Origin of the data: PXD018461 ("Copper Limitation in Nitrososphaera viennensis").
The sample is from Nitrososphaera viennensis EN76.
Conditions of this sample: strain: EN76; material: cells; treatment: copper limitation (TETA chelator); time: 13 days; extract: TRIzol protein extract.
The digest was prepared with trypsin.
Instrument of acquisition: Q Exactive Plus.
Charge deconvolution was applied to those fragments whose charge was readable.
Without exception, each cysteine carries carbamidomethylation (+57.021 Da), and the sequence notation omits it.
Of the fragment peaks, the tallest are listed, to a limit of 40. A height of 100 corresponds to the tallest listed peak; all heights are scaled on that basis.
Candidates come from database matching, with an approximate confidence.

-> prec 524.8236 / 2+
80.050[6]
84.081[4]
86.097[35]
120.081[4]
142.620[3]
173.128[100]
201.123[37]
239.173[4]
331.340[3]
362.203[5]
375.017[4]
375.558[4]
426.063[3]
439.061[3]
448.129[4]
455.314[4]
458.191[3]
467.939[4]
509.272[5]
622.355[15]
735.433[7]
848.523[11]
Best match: TVILLFASGK
Confidence: 0.99
Mods: none
Elemental formula: C50H85N11O13
Share of listed intensity explained: 83%
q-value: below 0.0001
From protein: TATA-box-binding protein (tbp, A0A060HKL2)
Position in protein: 159-168
Organism: Nitrososphaera viennensis
Precursor neutral mass: 1047.633 Da
Stretches of unproven order: T1-V2, A7-K10
Explained peaks:
  362.203 y4
  509.272 y5
  622.355 y6
  735.433 y7
  848.523 y8
  201.123 b2
  173.128 a2
  84.081 imm K-NH3
  86.097 imm L/I
  120.081 imm F